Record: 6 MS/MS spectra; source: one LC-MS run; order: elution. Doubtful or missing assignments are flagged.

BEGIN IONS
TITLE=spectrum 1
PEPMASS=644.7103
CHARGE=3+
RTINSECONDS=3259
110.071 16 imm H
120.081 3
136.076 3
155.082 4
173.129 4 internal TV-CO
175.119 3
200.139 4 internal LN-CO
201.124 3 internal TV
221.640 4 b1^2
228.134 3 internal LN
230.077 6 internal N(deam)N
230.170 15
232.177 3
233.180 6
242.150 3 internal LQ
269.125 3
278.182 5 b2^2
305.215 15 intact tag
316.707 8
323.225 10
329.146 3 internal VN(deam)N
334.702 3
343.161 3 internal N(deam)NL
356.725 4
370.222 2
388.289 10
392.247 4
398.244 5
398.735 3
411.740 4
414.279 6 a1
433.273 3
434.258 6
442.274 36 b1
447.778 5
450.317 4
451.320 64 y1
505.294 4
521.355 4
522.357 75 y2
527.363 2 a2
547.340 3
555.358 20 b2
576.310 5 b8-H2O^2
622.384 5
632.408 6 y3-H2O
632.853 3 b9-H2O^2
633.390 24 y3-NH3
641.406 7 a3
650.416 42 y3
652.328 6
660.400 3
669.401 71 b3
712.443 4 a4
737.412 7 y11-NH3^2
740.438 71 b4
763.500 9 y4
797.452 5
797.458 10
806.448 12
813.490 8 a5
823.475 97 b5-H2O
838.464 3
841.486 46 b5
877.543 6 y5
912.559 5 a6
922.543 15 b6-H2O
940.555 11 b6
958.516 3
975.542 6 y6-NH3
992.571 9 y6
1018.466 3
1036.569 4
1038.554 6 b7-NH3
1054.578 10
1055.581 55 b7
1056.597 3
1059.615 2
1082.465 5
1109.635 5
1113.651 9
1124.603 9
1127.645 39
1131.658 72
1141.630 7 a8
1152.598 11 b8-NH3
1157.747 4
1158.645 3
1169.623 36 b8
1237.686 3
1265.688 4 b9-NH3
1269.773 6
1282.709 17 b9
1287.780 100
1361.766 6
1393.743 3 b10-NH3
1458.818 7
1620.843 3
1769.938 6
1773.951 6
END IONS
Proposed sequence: (tmtpro)-HLNATVN(deam)NLQAK(tmtpro) (0.99)
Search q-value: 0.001 | Precursor neutral mass: 1931.109 Da

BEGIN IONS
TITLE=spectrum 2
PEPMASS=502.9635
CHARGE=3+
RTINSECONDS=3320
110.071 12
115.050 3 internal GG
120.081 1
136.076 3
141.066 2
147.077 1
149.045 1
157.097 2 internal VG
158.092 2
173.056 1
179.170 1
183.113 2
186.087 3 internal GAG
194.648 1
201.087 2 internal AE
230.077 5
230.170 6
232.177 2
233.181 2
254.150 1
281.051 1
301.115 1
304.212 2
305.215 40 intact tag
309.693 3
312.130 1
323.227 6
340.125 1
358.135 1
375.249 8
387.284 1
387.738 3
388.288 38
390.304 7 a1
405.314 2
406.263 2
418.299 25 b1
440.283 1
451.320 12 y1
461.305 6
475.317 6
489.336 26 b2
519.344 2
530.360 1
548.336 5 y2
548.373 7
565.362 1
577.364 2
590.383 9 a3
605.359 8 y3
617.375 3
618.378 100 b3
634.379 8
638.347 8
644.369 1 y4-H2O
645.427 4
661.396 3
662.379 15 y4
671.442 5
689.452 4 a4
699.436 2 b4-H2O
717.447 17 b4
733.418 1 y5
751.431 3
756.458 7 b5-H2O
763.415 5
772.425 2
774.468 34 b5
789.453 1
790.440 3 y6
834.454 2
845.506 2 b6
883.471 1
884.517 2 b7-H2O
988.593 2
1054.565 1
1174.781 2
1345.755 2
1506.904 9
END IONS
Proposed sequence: (tmtpro)-IAEVGAGGN(-nh3)K(tmtpro) (0.65)
Precursor neutral mass: 1505.869 Da

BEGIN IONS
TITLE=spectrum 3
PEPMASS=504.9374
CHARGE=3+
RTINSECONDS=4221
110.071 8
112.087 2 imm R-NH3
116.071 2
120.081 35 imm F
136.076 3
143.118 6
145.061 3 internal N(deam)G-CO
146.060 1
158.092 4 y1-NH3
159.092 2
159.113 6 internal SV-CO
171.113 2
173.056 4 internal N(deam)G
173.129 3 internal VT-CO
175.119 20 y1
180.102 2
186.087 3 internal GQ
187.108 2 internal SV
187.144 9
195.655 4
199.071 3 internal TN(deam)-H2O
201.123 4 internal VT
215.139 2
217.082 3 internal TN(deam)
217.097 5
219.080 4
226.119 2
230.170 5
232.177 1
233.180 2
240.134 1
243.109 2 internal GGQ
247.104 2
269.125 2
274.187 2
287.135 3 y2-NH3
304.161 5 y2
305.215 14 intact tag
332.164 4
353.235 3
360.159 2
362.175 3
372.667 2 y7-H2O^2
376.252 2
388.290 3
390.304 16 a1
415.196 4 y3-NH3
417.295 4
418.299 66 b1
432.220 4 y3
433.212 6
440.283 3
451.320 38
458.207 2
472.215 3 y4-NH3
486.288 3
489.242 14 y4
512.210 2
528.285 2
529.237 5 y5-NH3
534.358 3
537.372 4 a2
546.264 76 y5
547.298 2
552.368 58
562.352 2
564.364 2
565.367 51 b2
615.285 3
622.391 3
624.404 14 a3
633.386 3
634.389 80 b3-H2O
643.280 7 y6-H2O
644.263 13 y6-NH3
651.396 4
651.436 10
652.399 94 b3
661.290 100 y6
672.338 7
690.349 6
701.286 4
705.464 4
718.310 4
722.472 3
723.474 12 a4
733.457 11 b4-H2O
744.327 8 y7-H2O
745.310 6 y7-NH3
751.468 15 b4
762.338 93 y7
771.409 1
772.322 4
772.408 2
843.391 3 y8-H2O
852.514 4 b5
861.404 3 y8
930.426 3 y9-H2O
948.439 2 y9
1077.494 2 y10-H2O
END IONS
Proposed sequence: (tmtpro)-IFSVTN(deam)GGQER (0.99)
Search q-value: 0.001 | Precursor neutral mass: 1511.790 Da

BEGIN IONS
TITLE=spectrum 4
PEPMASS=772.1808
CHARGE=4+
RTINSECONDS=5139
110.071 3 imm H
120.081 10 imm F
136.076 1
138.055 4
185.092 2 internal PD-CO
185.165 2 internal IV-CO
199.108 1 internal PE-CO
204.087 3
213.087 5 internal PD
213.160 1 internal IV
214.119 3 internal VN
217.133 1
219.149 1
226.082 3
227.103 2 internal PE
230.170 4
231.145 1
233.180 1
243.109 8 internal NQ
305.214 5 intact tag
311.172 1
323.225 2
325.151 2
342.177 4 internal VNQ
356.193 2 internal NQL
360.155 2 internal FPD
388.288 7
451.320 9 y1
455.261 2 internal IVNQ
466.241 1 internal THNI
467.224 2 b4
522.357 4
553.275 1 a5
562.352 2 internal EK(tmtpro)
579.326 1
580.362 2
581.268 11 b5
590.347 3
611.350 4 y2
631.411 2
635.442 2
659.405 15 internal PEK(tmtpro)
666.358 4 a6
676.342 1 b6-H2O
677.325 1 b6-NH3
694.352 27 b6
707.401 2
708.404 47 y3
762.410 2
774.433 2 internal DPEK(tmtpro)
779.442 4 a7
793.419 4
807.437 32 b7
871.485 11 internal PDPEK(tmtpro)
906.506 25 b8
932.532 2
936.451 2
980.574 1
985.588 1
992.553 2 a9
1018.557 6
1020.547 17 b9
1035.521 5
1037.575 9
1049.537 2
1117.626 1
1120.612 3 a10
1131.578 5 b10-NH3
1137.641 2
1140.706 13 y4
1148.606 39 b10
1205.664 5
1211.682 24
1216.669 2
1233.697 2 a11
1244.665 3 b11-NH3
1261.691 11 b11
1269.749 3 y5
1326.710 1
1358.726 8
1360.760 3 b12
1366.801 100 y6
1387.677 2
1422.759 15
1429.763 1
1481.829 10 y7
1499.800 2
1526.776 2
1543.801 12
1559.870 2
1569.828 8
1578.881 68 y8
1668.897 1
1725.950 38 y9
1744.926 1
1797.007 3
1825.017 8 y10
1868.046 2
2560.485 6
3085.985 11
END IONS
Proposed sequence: IDTHNIIVNQLVFPDPEK(tmtpro)PC(cam)K(tmtpro) (0.99)
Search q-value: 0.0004 | Precursor neutral mass: 3084.694 Da

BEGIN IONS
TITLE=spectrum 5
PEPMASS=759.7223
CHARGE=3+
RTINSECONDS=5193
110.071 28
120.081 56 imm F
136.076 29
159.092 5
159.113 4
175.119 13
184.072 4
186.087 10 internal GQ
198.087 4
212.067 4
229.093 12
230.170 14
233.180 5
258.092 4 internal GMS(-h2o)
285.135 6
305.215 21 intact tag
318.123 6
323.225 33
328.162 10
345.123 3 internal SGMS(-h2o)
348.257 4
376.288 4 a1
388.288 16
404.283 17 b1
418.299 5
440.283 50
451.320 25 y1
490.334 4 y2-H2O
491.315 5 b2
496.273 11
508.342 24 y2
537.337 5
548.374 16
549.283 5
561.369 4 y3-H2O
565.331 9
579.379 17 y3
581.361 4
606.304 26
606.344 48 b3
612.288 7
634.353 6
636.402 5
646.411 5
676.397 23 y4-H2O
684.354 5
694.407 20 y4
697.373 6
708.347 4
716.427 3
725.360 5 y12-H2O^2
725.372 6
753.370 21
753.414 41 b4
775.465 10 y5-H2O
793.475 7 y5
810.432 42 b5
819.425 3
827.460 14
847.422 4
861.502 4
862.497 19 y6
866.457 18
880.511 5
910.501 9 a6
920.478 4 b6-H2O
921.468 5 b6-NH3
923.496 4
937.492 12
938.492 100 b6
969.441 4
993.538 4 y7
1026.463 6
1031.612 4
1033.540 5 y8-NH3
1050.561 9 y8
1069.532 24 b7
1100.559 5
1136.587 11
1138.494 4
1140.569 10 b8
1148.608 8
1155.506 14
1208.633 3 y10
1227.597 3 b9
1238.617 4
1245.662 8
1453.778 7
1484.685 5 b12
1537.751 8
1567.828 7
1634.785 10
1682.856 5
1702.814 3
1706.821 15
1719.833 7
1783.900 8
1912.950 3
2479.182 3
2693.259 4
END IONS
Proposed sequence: (tmtpro)-VSDFGQMASGMS(-h2o)VDAGK(tmtpro) (0.85)
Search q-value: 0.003 | Precursor neutral mass: 2276.145 Da

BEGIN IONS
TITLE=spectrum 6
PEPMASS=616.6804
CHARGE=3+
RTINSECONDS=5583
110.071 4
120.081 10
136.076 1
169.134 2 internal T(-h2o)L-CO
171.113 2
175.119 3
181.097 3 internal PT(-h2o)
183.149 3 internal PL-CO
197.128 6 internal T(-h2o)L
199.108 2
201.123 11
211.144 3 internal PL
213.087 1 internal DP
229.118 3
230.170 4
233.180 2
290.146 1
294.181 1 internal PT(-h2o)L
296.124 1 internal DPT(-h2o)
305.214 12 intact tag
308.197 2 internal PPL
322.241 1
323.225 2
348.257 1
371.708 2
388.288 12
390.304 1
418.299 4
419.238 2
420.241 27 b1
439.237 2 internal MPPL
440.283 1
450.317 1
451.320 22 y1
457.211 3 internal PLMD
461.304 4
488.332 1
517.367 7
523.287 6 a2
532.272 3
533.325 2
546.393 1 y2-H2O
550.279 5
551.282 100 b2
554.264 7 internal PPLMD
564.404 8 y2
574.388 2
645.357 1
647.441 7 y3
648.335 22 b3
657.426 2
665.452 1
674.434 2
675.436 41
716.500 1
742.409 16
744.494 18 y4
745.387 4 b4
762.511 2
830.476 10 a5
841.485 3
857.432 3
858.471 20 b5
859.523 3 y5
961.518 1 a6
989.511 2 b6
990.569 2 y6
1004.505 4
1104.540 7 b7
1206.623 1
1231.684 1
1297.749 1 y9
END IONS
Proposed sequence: (tmtpro)-DMPPLMDPT(-h2o)LK(tmtpro) (0.85)
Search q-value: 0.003 | Precursor neutral mass: 1847.019 Da

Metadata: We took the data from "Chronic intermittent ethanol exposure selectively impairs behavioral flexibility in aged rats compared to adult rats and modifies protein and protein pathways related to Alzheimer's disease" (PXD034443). This sample is of Rattus norvegicus origin. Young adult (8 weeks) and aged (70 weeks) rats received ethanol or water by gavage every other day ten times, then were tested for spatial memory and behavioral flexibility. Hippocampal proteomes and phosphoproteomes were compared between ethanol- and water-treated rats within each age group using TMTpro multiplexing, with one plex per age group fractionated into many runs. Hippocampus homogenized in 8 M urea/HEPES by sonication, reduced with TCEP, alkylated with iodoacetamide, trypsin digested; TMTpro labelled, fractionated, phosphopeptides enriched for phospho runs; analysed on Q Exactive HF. The sample: material: hippocampus; time: young adult (8 weeks old at start); tmt mix: ethanol gavage and water gavage rats; fraction: 5. The proteins were cleaved with trypsin. MS used: Q Exactive HF.